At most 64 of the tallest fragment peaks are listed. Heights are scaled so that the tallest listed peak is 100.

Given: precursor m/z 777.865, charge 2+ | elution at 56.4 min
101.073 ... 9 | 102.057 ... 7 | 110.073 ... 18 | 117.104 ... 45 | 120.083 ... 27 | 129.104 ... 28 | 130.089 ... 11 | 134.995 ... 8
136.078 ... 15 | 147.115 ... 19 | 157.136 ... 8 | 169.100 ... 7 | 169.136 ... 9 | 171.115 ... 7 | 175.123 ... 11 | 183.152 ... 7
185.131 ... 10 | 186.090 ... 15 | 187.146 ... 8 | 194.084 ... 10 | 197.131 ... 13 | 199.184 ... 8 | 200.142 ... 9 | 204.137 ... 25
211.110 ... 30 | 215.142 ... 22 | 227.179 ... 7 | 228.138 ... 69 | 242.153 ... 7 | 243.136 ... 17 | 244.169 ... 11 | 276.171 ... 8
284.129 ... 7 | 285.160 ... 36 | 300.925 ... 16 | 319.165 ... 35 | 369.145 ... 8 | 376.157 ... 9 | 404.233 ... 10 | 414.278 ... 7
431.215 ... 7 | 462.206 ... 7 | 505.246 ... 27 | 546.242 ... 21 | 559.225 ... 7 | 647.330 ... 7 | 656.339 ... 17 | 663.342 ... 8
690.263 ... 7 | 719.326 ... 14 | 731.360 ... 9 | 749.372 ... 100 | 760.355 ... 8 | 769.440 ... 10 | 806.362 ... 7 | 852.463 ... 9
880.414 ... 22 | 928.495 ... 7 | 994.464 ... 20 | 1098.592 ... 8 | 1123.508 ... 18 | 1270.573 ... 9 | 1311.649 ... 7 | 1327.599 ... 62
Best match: VQGFENMPFWN[+0.9840]GK
Assignment confidence: 99%
Modifications: deamidation on N11
Calculated mass: 1553.6973 Da
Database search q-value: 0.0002
Taxon: Brochothrix thermosphacta
Annotated peaks: y6 (749.372), b2 (228.138), y11 (1327.599), b3 (285.160), y3 (319.165), b2-NH3 (211.110), y1-H2O (129.104), Imm-F (120.083), y4 (505.246), y2 (204.137), y7 (880.414), int(PFWN[+0.9840]) (546.242), y8 (994.464), y1 (147.115), y9 (1123.508), int(QG) (186.090), y12-H2O++ (719.326), y1-NH3 (130.089), y10 (1270.573), a2 (200.142), Imm-Q (101.073), Imm-E (102.057), b7 (806.362), int(QGFE) (462.206), int(PFW) (431.215)

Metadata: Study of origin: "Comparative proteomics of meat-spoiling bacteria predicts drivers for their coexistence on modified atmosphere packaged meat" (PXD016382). Recorded for this sample: material: bacterial cells; medium: meat simulation medium; time: exponential growth phase. Enzyme used for proteolysis: trypsin. Fragmentation: HCD; instrument: Q Exactive HF-X.